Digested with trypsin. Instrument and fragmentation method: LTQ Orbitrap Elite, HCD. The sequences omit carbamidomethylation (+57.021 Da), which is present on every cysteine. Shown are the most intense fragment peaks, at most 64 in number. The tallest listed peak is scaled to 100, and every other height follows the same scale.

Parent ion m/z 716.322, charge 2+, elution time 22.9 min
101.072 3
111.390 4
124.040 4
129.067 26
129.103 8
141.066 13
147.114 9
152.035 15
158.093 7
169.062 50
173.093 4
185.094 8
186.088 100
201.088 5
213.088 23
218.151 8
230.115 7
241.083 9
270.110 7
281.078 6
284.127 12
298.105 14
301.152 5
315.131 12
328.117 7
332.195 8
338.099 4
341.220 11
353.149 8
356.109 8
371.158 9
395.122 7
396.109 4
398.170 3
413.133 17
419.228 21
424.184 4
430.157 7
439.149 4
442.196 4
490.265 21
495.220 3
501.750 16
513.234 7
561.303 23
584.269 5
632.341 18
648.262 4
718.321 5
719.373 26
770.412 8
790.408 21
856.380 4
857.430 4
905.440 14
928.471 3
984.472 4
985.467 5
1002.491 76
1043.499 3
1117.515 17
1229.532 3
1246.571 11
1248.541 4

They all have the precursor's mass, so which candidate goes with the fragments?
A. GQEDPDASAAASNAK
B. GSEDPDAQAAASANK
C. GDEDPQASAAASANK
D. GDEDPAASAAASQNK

GQEDPDASAAASNAK, choice A. Matches (b and y ions) = 17 for A, 7 for B, 8 for C and 1 for D.

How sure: 99%
Marked peaks: {"147.114": "y(1)", "218.151": "y(2)", "332.195": "y(3)", "419.228": "y(4)", "490.265": "y(5)", "561.303": "y(6)", "632.341": "y(7)", "719.373": "y(8)", "790.408": "y(9)", "905.440": "y(10)", "1002.491": "y(11)", "501.750": "y(11)^2", "1117.515": "y(12)", "1246.571": "y(13)", "186.088": "b(2)", "315.131": "b(3)", "430.157": "b(4)", "129.103": "y(1)-H2O", "984.472": "y(11)-H2O", "985.467": "y(11)-NH3", "1229.532": "y(13)-NH3", "169.062": "b(2)-NH3", "298.105": "b(3)-NH3", "413.133": "b(4)-NH3", "158.093": "a(2)", "185.094": "int(DP-CO)", "213.088": "int(DP)", "230.115": "int(ASA)", "284.127": "int(PDA)", "301.152": "int(ASAA)", "328.117": "int(DPD)", "371.158": "int(PDAS)", "442.196": "int(PDASA)", "513.234": "int(PDASAA)", "101.072": "immonium Q"}